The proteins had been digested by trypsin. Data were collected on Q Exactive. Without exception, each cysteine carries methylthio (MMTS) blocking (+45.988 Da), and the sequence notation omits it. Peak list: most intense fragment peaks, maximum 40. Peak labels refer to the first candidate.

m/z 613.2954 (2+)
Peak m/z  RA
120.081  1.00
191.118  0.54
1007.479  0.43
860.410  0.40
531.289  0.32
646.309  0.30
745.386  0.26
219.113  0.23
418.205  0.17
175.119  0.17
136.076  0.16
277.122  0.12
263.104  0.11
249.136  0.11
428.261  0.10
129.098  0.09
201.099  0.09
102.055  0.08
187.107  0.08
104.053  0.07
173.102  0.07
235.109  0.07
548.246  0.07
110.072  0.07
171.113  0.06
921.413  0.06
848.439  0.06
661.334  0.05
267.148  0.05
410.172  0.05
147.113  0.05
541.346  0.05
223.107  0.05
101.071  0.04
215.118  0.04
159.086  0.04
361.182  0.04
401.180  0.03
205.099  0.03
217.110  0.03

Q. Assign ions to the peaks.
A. [(175.119, "y1"), (361.182, "y3"), (418.205, "y4"), (531.289, "y5"), (646.309, "y6"), (745.386, "y7"), (860.410, "y8"), (1007.479, "y9"), (219.113, "b2"), (401.180, "y4-NH3"), (191.118, "a2"), (171.113, "internal IG"), (235.109, "internal FD-CO"), (263.104, "internal FD"), (410.172, "internal FFD"), (102.055, "imm E"), (120.081, "imm F")]

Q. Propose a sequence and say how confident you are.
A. AFFDVDIGGER
Confidence: 0.99

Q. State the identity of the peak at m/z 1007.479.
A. m/z 1007.479 = y9; the last 9 residues (FDVDIGGER), charge 1+.